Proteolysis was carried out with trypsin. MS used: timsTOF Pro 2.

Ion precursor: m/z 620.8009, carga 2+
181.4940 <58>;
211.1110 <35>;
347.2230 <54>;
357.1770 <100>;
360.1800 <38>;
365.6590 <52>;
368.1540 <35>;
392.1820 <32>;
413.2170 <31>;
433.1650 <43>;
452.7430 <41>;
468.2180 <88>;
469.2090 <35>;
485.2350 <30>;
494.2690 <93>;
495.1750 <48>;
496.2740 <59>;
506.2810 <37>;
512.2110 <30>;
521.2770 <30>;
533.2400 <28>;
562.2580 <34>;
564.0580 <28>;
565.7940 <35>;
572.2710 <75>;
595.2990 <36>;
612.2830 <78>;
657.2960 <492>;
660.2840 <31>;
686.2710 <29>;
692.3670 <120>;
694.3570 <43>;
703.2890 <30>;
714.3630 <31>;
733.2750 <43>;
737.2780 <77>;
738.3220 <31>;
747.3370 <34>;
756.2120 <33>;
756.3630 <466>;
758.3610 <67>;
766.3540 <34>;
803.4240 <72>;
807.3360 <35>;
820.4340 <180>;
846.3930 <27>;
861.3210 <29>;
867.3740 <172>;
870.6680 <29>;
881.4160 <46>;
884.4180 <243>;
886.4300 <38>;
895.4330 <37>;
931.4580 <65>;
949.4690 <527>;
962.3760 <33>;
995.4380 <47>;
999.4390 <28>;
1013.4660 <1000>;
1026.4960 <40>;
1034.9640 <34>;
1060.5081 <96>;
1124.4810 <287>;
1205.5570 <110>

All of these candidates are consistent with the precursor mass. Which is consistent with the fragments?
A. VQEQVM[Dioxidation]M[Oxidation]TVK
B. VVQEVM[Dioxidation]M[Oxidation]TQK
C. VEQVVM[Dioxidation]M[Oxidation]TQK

A
b and y ions that find a matching peak: 8 for A, 0 for B and 2 for C.

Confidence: 0.90
Matched peaks: b2-NH3 (211.1110), b3 (357.1770), b4 (485.2350), y4 (494.2690), y9-H2O^2 (562.2580), prec-NH3^2 (612.2830), y5 (657.2960), y6-CH4SO (692.3670), b6 (747.3370), y6 (756.3630), y7 (884.4180), y8-CH4SO (949.4690), y8 (1013.4660)